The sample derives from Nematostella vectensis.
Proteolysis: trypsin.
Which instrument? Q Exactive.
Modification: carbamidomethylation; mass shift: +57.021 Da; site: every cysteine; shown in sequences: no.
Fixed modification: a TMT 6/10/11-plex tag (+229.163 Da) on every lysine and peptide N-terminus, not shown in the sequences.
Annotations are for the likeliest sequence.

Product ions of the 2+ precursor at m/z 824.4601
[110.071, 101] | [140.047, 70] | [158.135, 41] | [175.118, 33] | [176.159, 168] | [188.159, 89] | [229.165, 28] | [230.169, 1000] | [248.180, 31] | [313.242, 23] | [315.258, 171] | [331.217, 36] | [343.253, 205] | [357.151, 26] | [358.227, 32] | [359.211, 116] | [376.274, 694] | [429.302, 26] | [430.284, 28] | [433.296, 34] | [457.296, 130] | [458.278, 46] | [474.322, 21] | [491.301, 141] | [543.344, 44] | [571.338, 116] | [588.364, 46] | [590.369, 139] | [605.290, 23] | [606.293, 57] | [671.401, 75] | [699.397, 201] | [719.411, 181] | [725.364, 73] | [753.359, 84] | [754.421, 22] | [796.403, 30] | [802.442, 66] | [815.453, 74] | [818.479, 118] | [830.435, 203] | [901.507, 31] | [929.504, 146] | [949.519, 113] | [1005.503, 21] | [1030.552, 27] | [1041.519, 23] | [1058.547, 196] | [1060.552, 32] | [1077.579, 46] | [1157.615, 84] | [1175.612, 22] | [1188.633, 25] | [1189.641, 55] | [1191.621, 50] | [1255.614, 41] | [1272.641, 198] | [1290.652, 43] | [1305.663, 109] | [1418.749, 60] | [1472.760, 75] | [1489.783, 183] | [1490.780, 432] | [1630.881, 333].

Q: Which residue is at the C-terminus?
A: The residue is lysine (K).

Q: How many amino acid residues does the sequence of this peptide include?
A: It has 10 residues.

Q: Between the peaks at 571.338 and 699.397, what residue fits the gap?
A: The distance between the peaks is 128.059, which fits the residue mass of glutamine (Q), 128.059.

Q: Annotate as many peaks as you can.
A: 376.274 y1 +K | 491.301 y2 +D | 590.369 y3 +V | 719.411 y4 +E | 818.479 y5 +V | 949.519 y6 +M | 1077.579 y7 +Q | 1191.621 y8 +N | 1305.663 y9 +N | 343.253 b1 +L | 457.296 b2 +N | 571.338 b3 +N | 699.397 b4 +Q | 830.435 b5 +M | 929.504 b6 +V | 1058.547 b7 +E | 1157.615 b8 +V | 1272.641 b9 +D | 1060.552 y7-NH3 | 1041.519 b7-NH3 | 1255.614 b9-NH3 | 315.258 a1 | 429.302 a2 | 543.344 a3 | 671.401 a4 | 802.442 a5 | 901.507 a6 | 1030.552 a7 | 815.453 precursor-H2O^2 | 357.151 int NNQ | 230.169 cleaved tag

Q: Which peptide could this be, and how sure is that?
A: LNNQMVEVDK, firm, 99%

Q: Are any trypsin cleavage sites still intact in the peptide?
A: No missed cleavages.